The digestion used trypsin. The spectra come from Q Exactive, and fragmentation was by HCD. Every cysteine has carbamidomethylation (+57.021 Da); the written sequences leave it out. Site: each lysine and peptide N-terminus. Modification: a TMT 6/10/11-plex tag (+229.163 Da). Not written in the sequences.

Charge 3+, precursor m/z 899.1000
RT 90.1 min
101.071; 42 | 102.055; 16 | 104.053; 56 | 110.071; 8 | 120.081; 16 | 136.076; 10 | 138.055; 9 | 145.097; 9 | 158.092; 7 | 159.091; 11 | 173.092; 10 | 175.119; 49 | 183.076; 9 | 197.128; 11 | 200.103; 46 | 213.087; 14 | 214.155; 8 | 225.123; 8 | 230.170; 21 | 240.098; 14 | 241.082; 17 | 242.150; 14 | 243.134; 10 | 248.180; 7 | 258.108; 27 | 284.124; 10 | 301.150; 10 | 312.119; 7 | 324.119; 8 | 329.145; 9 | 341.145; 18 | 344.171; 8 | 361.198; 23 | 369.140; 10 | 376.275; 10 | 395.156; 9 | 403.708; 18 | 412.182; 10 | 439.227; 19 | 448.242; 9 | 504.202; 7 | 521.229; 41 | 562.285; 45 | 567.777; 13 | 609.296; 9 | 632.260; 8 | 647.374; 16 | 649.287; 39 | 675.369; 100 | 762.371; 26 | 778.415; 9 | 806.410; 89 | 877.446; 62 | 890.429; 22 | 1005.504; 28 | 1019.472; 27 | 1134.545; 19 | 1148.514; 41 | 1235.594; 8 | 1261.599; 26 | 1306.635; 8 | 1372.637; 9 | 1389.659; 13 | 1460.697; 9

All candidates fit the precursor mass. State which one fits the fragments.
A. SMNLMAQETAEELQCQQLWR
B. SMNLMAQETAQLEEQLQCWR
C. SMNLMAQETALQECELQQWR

Candidate B.

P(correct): 99%
Matched peaks: y1 (175.119), y2 (361.198), y3 (521.229), y4 (649.287), y5 (762.371), y6 (890.429), y7 (1019.472), y8 (1148.514), y9 (1261.599), y10 (1389.659), y11 (1460.697), b2 (448.242), b3 (562.285), b4 (675.369), b5 (806.410), b6 (877.446), b7 (1005.504), b8 (1134.545), b9 (1235.594), b10 (1306.635), y1-NH3 (158.092), y2-NH3 (344.171), y3-NH3 (504.202), y4-NH3 (632.260), y10-NH3 (1372.637), a4 (647.374), a5 (778.415), internal TA-CO (145.097), internal TA (173.092), internal AQ (200.103), internal QL-CO (214.155), internal LE-H2O (225.123), internal QE-H2O (240.098), internal QL (242.150), internal LE (243.134), internal QE (258.108), internal TAQ (301.150), internal AQE (329.145), immonium Q (101.071), immonium E (102.055), immonium M (104.053), immonium W (159.091), tag ion (230.170)